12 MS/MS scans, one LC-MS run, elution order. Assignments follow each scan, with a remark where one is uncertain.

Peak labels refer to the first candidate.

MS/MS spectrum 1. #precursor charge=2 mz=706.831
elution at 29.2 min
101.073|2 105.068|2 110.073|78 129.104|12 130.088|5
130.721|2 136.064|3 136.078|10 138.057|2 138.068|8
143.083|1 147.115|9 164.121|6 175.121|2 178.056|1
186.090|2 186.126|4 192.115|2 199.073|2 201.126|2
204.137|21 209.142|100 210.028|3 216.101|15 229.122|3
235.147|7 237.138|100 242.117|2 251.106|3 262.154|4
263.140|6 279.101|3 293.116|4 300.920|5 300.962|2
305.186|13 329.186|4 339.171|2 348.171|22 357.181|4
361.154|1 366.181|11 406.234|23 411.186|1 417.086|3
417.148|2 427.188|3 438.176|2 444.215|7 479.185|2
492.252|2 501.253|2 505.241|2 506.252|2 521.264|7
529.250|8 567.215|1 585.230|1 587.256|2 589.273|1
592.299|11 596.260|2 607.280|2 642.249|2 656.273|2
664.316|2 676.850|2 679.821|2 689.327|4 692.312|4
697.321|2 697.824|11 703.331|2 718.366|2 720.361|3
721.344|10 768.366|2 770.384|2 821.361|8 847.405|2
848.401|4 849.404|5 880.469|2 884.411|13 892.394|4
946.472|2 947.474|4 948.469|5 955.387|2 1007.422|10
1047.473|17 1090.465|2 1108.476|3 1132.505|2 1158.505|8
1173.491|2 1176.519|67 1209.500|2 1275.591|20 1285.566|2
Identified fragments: 110.07 imm(H) | 129.10 y(1)-H2O | 130.09 y(1)-NH3 | 136.08 imm(Y) | 147.12 y(1) | 186.13 y(2)-H2O | 201.13 int. VE-CO | 204.14 y(2) | 209.14 a(2) | 229.12 int. VE | 237.14 b(2) | 293.12 int. EY | 305.19 y(3) | 348.17 b(3)-H2O | 366.18 b(3) | 406.23 y(4) | 411.19 b(6)++ | 479.19 int. YEAD | 501.25 a(4) | 521.26 y(5) | 529.25 b(4) | 585.23 int. EYYE | 592.30 y(6) | 596.26 b(10)-H2O++ | 664.32 a(5) | 692.31 b(5) | 697.82 precursor-H2O++ | 703.33 y(7)-H2O | 721.34 y(7) | 821.36 b(6) | 884.41 y(8) | 892.39 b(7) | 1007.42 b(8) | 1047.47 y(9) | 1090.47 b(9)-H2O | 1108.48 b(9) | 1158.51 y(10)-H2O | 1176.52 y(10) | 1275.59 y(11)
Sequence: HVEYYEADTTGK
Estimated probability: 99%

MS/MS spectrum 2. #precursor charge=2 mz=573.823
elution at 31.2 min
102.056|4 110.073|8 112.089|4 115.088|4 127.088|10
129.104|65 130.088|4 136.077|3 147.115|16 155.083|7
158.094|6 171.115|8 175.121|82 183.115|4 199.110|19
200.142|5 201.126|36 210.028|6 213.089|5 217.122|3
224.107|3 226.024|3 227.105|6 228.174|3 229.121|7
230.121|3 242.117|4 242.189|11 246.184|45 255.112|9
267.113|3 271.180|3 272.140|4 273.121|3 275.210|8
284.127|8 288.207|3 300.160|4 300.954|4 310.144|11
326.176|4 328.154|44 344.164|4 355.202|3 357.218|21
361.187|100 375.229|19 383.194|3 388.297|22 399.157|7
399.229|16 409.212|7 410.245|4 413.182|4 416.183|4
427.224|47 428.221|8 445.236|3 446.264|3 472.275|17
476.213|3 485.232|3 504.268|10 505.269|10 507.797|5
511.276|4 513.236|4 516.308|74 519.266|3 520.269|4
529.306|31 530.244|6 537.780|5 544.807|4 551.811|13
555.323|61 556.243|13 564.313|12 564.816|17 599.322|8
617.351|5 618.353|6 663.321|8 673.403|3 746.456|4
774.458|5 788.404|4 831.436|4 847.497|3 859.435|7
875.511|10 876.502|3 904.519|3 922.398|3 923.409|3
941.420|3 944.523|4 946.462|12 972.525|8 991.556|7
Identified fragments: 112.09 imm(R-NH3) | 158.09 y(1)-NH3 | 175.12 y(1) | 255.11 b(2)-NH3 | 271.18 y(2)-NH3 | 272.14 b(2) | 288.21 y(2) | 507.80 y(9)-NH3++ | 516.31 y(9)++ | 564.82 precursor-H2O++ | 673.40 y(6) | 774.46 y(7) | 788.40 b(7) | 859.44 b(8) | 875.51 y(8) | 944.52 a(9) | 972.53 b(9)
Sequence: DRTTVTNALR
Estimated probability: 99%

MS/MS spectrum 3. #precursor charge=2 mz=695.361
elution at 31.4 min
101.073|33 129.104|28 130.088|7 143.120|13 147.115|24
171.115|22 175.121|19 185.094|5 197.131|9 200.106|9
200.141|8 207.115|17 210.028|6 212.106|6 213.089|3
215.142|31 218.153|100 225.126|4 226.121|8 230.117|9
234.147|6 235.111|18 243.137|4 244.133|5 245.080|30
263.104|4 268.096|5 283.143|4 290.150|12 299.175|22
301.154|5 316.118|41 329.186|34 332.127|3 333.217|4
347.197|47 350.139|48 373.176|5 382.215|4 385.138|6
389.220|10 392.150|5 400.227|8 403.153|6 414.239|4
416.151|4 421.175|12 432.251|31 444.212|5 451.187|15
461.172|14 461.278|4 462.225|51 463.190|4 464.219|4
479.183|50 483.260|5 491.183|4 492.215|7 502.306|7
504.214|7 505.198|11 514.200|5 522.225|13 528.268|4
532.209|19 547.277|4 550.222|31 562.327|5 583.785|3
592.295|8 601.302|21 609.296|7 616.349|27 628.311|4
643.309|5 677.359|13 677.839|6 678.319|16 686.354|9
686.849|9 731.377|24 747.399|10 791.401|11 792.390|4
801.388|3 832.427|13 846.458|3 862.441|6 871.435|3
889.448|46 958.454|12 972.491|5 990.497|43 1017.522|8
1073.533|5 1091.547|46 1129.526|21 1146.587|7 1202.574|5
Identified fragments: 129.10 y(1)-H2O | 130.09 y(1)-NH3 | 147.12 y(1) | 226.12 b(2)-H2O | 234.15 y(2) | 244.13 b(2) | 373.18 b(3) | 414.24 y(4)-H2O | 432.25 y(4) | 528.27 b(10)++ | 547.28 y(5) | 643.31 b(6) | 686.35 precursor-H2O++ | 686.85 precursor-NH3++ | 747.40 y(7) | 846.46 y(8) | 958.45 b(9) | 1017.52 y(10) | 1129.53 y(11)-NH3 | 1146.59 y(11)
Sequence: DKEGNVSLDPTSK
Estimated probability: 90%
Probable second peptide in the scan: VAQTTGTNNIVDR/2 at m/z 694.87, with 171.12 b(2) | 175.12 y(1) | 290.15 y(2) | 299.18 b(3) | 389.22 y(3) | 502.31 y(4) | 616.35 y(5)

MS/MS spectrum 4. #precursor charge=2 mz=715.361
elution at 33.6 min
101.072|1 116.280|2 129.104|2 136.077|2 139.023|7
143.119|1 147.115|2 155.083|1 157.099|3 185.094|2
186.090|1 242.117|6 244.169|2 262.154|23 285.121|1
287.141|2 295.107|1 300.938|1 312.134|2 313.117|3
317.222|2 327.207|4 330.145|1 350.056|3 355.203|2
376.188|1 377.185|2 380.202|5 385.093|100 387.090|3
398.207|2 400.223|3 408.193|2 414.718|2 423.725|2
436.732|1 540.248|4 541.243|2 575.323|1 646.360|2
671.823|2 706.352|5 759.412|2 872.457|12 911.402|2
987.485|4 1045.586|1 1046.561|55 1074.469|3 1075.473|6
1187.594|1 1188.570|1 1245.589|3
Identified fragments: 101.07 a(1) | 129.10 y(1)-H2O | 147.12 y(1) | 186.09 b(2) | 312.13 b(4)-H2O | 313.12 b(4)-NH3 | 330.15 b(4) | 436.73 y(8)++ | 540.25 b(6)-H2O | 575.32 y(5) | 646.36 y(6) | 706.35 precursor-H2O++ | 872.46 y(8) | 987.49 y(9) | 1187.59 y(11)
Sequence: QGGSIDPEANSNLK
Estimated probability: 90%

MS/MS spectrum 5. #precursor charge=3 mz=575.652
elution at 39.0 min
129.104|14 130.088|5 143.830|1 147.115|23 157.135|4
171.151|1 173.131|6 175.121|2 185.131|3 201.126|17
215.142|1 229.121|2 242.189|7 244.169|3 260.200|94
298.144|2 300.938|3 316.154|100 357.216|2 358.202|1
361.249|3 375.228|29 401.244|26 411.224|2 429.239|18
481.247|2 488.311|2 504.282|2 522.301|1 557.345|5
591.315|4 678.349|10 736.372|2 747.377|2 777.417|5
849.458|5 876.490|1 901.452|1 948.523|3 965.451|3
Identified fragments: 175.12 y(1) | 215.14 b(2) | 481.25 b(4) | 504.28 y(4) | 591.32 y(5) | 678.35 y(6) | 736.37 b(7) | 777.42 y(7) | 849.46 b(8) | 876.49 y(8) | 948.52 b(9)
Sequence: LTHEPTGIVVSSTVER
Estimated probability: 90%

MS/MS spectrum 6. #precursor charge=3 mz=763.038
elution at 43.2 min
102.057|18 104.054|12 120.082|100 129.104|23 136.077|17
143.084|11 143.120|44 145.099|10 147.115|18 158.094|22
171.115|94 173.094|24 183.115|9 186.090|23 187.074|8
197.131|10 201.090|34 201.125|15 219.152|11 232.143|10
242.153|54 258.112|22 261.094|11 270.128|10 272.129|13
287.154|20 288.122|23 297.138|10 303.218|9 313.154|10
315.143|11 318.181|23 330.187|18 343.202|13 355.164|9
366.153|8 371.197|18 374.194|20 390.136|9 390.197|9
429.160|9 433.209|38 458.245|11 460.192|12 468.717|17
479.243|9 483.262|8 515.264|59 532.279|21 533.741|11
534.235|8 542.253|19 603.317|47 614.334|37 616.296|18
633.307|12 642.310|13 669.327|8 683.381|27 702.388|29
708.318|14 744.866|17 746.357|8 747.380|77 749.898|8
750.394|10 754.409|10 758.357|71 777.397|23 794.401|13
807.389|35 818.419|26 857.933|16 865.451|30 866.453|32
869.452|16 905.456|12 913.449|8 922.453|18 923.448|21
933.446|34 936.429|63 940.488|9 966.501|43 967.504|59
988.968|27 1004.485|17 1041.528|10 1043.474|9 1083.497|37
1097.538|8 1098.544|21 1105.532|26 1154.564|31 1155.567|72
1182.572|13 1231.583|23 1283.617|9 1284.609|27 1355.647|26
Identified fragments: 102.06 imm(E) | 104.05 imm(M) | 120.08 imm(F) | 129.10 y(1)-H2O | 147.12 y(1) | 258.11 int. ADA | 288.12 int. TAD | 355.16 int. PEQ | 366.15 b(3) | 374.19 y(6)++ | 468.72 b(8)++ | 479.24 b(4) | 533.74 b(9)-NH3++ | 542.25 b(9)++ | 633.31 b(11)-H2O++ | 642.31 b(11)++ | 683.38 y(6)-CH4SO | 708.32 b(6) | 747.38 y(6) | 807.39 b(7) | 818.42 y(7) | 869.45 y(8)-CH4SO | 933.45 y(8) | 936.43 b(8) | 940.49 y(9)-CH4SO | 1004.49 y(9) | 1041.53 y(10)-CH4SO | 1083.50 b(9) | 1105.53 y(10) | 1182.57 b(10) | 1283.62 b(11)
Sequence: NNHIDNVEFVTADAPEQM[Oxidation]VK
Estimated probability: 99%
Probable second peptide in the scan: VAAEGMTYVAVDGNK/2 at m/z 762.88, with 171.12 b(2) | 242.15 b(3) | 318.18 y(3) | 371.20 b(4) | 433.21 y(4) | 532.28 y(5) | 603.32 y(6) | 702.39 y(7) | 865.45 y(8) | 966.50 y(9) | 1097.54 y(10) | 1154.56 y(11)

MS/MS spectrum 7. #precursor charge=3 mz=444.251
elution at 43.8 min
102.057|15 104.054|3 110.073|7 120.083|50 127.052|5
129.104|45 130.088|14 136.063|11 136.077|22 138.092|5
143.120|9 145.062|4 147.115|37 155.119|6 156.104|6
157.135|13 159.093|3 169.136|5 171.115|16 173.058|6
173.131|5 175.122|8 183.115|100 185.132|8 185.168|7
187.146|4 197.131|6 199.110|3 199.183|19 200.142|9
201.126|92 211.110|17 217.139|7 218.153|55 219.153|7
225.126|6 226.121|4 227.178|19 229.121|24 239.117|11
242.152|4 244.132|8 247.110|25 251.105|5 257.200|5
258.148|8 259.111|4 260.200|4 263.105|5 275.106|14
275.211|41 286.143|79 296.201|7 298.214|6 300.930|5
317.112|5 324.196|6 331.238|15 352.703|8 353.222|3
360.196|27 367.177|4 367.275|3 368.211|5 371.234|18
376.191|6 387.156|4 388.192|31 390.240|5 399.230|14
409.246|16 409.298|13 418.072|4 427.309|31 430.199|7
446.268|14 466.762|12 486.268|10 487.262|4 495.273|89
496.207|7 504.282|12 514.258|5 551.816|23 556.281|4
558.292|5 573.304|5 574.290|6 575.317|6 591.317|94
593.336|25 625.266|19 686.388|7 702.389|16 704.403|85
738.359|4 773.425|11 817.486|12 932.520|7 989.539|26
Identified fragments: 102.06 a(1) | 129.10 y(1)-H2O | 130.09 y(1)-NH3 | 143.12 int. IG-CO | 145.06 int. GD-CO | 147.12 y(1) | 171.12 int. IG | 173.06 int. GD | 199.18 int. IL-CO | 201.13 a(2) | 211.11 b(2)-H2O | 227.18 int. IL | 229.12 b(2) | 244.13 y(4)-NH3++ | 257.20 y(2)-H2O | 275.21 y(2) | 286.14 int. IGD | 317.11 int. SND | 324.20 b(3)-H2O | 352.70 y(6)++ | 368.21 y(10)+++ | 371.23 a(4) | 390.24 y(3) | 399.23 b(4) | 409.25 y(7)++ | 430.20 int. LSND | 466.76 y(8)++ | 487.26 y(4)-NH3 | 495.27 y(9)++ | 504.28 y(4) | 514.26 b(5) | 551.82 y(10)++ | 573.30 y(5)-H2O | 574.29 y(5)-NH3 | 591.32 y(5) | 686.39 y(6)-H2O | 704.40 y(6) | 817.49 y(7) | 932.52 y(8) | 989.54 y(9)
Sequence: EVIGDILSNDKK
Estimated probability: 99%
Probable second peptide in the scan: THQEEIFDIAK/3 at m/z 444.23, with 218.15 y(2) | 239.12 b(2) | 331.24 y(3) | 367.18 b(3) | 446.27 y(4) | 593.34 y(5) | 625.27 b(5)

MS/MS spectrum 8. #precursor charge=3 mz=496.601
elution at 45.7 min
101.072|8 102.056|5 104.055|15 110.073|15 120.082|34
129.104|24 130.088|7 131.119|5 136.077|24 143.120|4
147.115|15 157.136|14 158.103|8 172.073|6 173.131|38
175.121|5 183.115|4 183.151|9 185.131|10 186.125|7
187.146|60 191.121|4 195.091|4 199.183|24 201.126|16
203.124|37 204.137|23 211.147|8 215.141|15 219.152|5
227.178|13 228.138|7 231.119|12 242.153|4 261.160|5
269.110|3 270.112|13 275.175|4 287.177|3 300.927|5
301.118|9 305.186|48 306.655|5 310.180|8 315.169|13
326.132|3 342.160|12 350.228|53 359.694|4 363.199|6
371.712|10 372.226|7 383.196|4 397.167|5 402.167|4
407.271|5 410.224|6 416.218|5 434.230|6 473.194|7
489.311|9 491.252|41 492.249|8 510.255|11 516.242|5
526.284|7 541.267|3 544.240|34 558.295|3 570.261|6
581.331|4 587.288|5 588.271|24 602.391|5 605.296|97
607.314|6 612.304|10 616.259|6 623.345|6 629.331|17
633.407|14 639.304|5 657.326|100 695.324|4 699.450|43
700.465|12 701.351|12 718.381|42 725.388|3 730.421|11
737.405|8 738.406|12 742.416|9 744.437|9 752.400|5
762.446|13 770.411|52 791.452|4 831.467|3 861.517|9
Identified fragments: 102.06 imm(E) | 104.06 imm(M) | 110.07 imm(H) | 120.08 imm(F) | 129.10 y(1)-H2O | 130.09 y(1)-NH3 | 147.12 y(1) | 157.14 int. AL-CO | 172.07 int. NG | 185.13 int. AL | 186.13 y(2)-H2O | 195.09 int. GH | 199.18 int. LI-CO | 204.14 y(2) | 227.18 int. LI | 228.14 int. IN | 269.11 int. HM | 287.18 y(3)-H2O | 301.12 int. NGE | 305.19 y(3) | 326.13 int. GHM | 342.16 b(3) | 359.69 y(7)++ | 397.17 int. GHMA | 402.17 int. NGET | 416.22 y(4)-H2O | 434.23 y(4) | 491.25 y(5) | 516.24 a(5) | 544.24 b(5) | 587.29 y(6)-H2O | 588.27 y(6)-NH3 | 605.30 y(6) | 629.33 a(6) | 657.33 b(6) | 701.35 y(7)-NH3 | 718.38 y(7) | 742.42 a(7) | 752.40 b(7)-H2O | 770.41 b(7) | 831.47 y(8)
Sequence: FGHMALIINGETGK
Estimated probability: 99%

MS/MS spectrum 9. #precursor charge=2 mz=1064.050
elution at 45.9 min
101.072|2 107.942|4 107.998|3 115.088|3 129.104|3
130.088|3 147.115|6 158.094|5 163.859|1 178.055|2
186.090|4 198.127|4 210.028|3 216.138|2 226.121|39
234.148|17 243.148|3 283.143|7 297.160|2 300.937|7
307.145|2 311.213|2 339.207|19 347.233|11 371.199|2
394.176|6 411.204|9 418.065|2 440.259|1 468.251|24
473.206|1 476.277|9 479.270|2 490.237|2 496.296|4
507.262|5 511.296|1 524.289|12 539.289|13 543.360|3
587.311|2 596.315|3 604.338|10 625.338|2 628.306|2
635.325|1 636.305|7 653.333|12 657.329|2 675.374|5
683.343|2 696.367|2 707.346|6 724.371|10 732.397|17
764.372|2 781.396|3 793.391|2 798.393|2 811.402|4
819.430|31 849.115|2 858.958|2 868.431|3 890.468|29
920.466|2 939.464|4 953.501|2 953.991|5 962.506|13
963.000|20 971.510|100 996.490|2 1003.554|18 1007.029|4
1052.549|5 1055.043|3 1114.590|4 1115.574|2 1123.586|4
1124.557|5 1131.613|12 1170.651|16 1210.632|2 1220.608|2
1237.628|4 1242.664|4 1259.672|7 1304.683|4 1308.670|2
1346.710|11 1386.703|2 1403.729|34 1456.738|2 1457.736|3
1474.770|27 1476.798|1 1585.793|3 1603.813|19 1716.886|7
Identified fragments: 101.07 imm(Q) | 129.10 y(1)-H2O | 130.09 y(1)-NH3 | 147.12 y(1) | 158.09 a(2) | 186.09 b(2) | 198.13 int. PQ-CO | 216.14 y(2)-H2O | 226.12 int. PQ | 234.15 y(2) | 283.14 b(3) | 297.16 int. APQ | 339.21 int. PQL | 347.23 y(3) | 371.20 int. QLE | 394.18 b(4)-NH3 | 411.20 b(4) | 468.25 int. PQLE | 476.28 y(4) | 496.30 a(5) | 507.26 b(5)-NH3 | 524.29 b(5) | 539.29 int. PQLEA | 587.31 y(5)-NH3 | 596.32 int. PQLEAG | 604.34 y(5) | 625.34 a(6) | 635.33 b(6)-H2O | 636.31 b(6)-NH3 | 653.33 b(6) | 675.37 y(6) | 707.35 b(7)-NH3 | 724.37 b(7) | 732.40 y(7) | 764.37 b(8)-NH3 | 781.40 b(8) | 819.43 y(8) | 858.96 y(17)++ | 868.43 b(9) | 890.47 y(9) | 962.51 y(19)-H2O++ | 963.00 y(19)-NH3++ | 971.51 y(19)++ | 996.49 b(10) | 1003.55 y(10) | 1007.03 y(20)++ | 1055.04 precursor-H2O++ | 1114.59 y(11)-NH3 | 1124.56 b(11) | 1131.61 y(11) | 1220.61 b(12)-NH3 | 1237.63 b(12) | 1259.67 y(12) | 1308.67 b(13) | 1346.71 y(13) | 1386.70 y(14)-NH3 | 1403.73 y(14) | 1457.74 y(15)-NH3 | 1474.77 y(15) | 1585.79 y(16)-H2O | 1603.81 y(16) | 1716.89 y(17)
Sequence: NAPQLEAGSQQLASGAQELSK
Estimated probability: 99%

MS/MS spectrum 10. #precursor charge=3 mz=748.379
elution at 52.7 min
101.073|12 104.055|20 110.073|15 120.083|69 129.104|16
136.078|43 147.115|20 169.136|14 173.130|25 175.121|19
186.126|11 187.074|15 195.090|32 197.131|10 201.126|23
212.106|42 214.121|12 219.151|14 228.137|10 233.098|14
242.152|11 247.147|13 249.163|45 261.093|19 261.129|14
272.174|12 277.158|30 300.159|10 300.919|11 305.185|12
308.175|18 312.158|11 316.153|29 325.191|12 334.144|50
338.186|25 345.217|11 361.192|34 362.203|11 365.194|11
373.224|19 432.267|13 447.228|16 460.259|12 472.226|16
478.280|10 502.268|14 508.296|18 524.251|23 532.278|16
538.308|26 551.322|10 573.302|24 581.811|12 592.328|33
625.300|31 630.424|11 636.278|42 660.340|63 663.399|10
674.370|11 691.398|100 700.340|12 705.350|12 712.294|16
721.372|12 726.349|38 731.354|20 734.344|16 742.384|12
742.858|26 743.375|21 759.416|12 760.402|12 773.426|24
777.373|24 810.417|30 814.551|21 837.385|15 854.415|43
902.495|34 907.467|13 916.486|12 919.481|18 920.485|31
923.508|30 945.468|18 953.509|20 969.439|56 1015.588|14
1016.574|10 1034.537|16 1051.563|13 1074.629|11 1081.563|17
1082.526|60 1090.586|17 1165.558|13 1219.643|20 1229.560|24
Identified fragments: 120.08 imm(F) | 175.12 y(1) | 219.15 a(2) | 247.15 b(2) | 272.17 y(2) | 300.16 int. LGE | 312.16 int. PVD | 316.15 int. DIS | 361.19 b(3) | 373.22 y(3) | 432.27 a(4) | 460.26 b(4) | 502.27 y(4) | 573.30 y(5) | 636.28 y(12)-NH3++ | 660.34 y(6) | 734.34 y(14)-NH3++ | 742.38 b(7)-NH3 | 742.86 y(14)++ | 759.42 b(7) | 773.43 y(7) | 945.47 y(9)
Sequence: VFNVLGEPVDNNGDISAETPR
Estimated probability: 99%

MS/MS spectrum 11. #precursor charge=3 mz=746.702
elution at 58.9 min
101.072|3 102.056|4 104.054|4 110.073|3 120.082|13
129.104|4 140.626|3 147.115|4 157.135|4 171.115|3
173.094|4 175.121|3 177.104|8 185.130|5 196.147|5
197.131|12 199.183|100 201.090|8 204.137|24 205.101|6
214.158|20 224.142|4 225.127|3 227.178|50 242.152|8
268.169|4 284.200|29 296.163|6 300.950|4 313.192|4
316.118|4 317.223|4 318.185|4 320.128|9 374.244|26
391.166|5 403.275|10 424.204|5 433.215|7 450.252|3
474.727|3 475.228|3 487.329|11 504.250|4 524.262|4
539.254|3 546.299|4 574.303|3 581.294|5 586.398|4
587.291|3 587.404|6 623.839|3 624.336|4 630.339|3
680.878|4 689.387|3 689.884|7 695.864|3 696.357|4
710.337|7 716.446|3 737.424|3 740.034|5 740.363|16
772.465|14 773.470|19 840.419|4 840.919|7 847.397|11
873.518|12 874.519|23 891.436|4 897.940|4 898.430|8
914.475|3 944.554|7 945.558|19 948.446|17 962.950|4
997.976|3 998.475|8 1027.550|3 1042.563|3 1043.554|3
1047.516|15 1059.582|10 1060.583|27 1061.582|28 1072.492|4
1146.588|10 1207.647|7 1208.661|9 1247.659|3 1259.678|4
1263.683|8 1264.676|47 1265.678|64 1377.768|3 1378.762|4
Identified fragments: 102.06 imm(E) | 104.05 imm(M) | 110.07 imm(H) | 120.08 imm(F) | 175.12 y(1) | 424.20 y(7)++ | 450.25 y(4) | 474.73 y(8)++ | 475.23 y(8)++ isotope | 524.26 y(9)++ | 581.29 y(5) | 587.29 b(11)-H2O++ | 696.36 b(13)++ | 710.34 y(6) | 847.40 y(7) | 948.45 y(8) | 1047.52 y(9) | 1146.59 y(10)
Sequence: DLAKEGMTM[Oxidation]VVVTHEMGFAR
Estimated probability: 65%
Competing matches: DLAKEGM[Oxidation]TMVVVTHEMGFAR - 25%
The peaks do not settle the modification site.
Probable second peptide in the scan: ILGFDATGEVIGLGK/2 at m/z 745.43, with 147.12 y(1) | 204.14 y(2) | 227.18 b(2) | 284.20 b(3) | 317.22 y(3) | 374.24 y(4) | 487.33 y(5) | 546.30 b(5) | 586.40 y(6) | 772.47 y(8) | 873.52 y(9) | 944.55 y(10) | 1059.58 y(11)

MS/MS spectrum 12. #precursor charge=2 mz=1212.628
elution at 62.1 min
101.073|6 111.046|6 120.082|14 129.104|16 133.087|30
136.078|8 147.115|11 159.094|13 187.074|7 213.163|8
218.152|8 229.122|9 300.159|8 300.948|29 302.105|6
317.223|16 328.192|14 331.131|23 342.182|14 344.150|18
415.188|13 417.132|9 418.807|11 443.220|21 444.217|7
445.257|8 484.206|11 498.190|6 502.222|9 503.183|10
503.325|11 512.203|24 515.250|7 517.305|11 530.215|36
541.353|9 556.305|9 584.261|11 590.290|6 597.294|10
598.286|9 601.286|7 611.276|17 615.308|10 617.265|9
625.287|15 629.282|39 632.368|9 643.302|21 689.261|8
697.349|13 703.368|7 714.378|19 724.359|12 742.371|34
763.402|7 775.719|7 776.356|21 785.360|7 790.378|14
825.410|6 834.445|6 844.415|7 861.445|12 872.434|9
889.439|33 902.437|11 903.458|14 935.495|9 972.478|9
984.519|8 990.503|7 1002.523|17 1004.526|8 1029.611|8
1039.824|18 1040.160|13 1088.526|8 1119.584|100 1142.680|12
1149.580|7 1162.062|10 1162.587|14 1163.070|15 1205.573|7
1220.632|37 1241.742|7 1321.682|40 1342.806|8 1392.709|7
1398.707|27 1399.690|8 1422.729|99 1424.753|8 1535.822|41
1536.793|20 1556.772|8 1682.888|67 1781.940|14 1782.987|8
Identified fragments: 120.08 imm(F) | 129.10 y(1)-H2O | 147.12 y(1) | 187.07 int. GE | 213.16 int. LV | 218.15 y(2) | 229.12 int. DL | 300.16 b(3) | 317.22 y(3) | 328.19 int. DLV | 344.15 int. DDL | 415.19 b(4) | 417.13 int. GEDD | 443.22 int. DDLV | 502.22 a(5) | 503.33 y(5) | 512.20 b(5)-H2O | 530.22 b(5) | 615.31 a(6) | 617.27 int. PSTAME | 625.29 b(6)-H2O | 632.37 y(6) | 643.30 b(6) | 714.38 a(7) | 724.36 b(7)-H2O | 742.37 b(7) | 834.45 y(8) | 861.45 a(8) | 889.44 b(8) | 935.50 y(9) | 984.52 b(9)-H2O | 1002.52 b(9) | 1004.53 y(10)-H2O | 1119.58 y(11) | 1220.63 y(12) | 1321.68 y(13) | 1422.73 y(14) | 1535.82 y(15) | 1682.89 y(16) | 1781.94 y(17)
Sequence: IGEDDLVFITTTPSTAMESVVAK
Estimated probability: 99%

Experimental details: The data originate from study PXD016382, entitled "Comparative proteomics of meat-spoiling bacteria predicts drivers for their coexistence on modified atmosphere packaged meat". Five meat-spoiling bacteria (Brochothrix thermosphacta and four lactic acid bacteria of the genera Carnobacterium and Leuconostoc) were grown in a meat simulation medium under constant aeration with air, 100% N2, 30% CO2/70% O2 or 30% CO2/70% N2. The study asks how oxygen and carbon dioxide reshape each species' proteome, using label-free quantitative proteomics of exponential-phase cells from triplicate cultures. Sample conditions: material: bacterial cells; medium: meat simulation medium; time: exponential growth phase. Proteins were subjected to digestion with trypsin. Instrument: Q Exactive HF-X; fragmentation: HCD.